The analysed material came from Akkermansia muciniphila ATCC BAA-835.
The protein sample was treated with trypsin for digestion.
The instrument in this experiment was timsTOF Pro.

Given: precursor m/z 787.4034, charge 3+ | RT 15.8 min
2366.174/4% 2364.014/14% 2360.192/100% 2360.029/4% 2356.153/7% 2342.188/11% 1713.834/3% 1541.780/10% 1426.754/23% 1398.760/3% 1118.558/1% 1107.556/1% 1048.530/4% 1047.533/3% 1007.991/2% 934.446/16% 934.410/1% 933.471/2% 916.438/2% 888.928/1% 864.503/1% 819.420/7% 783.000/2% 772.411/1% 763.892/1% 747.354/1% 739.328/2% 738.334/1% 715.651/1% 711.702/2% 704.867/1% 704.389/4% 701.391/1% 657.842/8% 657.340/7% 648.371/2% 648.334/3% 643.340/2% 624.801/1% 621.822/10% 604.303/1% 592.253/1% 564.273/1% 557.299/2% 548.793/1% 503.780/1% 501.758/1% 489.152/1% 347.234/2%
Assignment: ELKHELLSYEAIDN[+0.9840]GNSVTVK, fairly high, 90%
Chemical formula: C103H166N26O37
Precursor mass error: -1.0 ppm
Explained intensity: 74%
Protein: beta-galactosidase (Amuc_0824, B2UQC2)
Taxon: Akkermansia muciniphila
Observed mass: 2359.188 Da
Peak annotations:
- 347.234: y3
- 704.389: y7
- 819.420: y8
- 934.446: y9
- 1047.533: y10
- 1118.558: y11
- 557.299: b9^2
- 621.822: b10^2
- 657.340: b11^2
- 1426.754: b12
- 1541.780: b13
- 1713.834: b15
- 1107.556: b20^2
- 916.438: y9-H2O
- 548.793: b9-NH3^2
- 648.334: b11-H2O^2
- 704.867: b12-H2O^2
- 1398.760: a12
- 2360.192: prec
- 657.842: b11^2 M+1
- 1048.530: y10 M+1